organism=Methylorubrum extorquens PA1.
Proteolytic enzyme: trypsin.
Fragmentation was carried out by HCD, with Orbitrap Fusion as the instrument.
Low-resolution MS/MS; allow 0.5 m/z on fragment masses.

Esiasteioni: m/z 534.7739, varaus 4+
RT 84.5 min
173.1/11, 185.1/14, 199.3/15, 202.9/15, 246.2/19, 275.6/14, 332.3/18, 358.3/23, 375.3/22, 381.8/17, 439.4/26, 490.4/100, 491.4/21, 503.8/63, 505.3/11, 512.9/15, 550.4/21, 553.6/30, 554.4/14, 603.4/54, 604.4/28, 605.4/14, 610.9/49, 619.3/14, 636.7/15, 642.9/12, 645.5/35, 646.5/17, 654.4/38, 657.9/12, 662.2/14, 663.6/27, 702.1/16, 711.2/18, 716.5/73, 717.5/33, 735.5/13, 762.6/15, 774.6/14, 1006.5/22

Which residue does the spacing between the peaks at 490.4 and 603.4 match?
The step is 113.0; leucine or isoleucine (L/I) has residue mass 113.1 and matches it.

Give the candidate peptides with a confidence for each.
GHHFAIVDEVDSILIDEAR 0.99

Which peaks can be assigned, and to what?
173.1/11 ?, 185.1/14 ?, 199.3/15 ?, 202.9/15 ?, 246.2/19 ?, 275.6/14 ?, 332.3/18 b(3) or b(6)^2, 358.3/23 y(3)-NH3, 375.3/22 y(3), 381.8/17 b(7)^2, 439.4/26 b(8)^2, 490.4/100 y(4), 491.4/21 y(4) 13C, 503.8/63 b(9)^2, 505.3/11 ?, 512.9/15 ?, 550.4/21 b(5), 553.6/30 b(10)^2, 554.4/14 ?, 603.4/54 y(5), 604.4/28 y(5) 13C, 605.4/14 ?, 610.9/49 b(11)^2, 619.3/14 ?, 636.7/15 ?, 642.9/12 ?, 645.5/35 b(12)-H2O^2 or b(6)-H2O, 646.5/17 ?, 654.4/38 b(12)^2, 657.9/12 ?, 662.2/14 ?, 663.6/27 b(6), 702.1/16 b(13)-H2O^2, 711.2/18 b(13)^2, 716.5/73 y(6), 717.5/33 y(6) 13C, 735.5/13 ?, 762.6/15 b(7), 774.6/14 ?, 1006.5/22 b(9)